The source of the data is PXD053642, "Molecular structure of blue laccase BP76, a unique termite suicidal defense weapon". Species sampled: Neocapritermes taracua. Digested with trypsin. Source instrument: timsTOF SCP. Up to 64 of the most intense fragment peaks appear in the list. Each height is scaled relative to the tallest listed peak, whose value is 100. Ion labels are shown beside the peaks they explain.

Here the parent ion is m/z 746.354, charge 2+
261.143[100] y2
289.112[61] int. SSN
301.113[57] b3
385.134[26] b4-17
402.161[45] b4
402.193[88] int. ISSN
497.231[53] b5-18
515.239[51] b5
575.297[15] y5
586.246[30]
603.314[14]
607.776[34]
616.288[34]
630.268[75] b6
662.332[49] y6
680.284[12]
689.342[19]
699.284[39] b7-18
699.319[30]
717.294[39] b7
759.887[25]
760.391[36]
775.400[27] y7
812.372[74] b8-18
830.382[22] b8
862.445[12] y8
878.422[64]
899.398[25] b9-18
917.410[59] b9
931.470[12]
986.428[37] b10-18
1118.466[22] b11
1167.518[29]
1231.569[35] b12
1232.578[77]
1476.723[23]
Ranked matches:
1. NGETLDSISSNLLE, probability 0.99
Mods: none
Calculated mass: 1490.7100 Da
Bonds covered: 9 of 13
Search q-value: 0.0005
Protein match: Laccase BP76 (A0A0S3AND7)
Location: 562-575
Neutral mass: 1490.693 Da
Order not fixed by the main ion series: N1-E3, S10-N11, L13-E14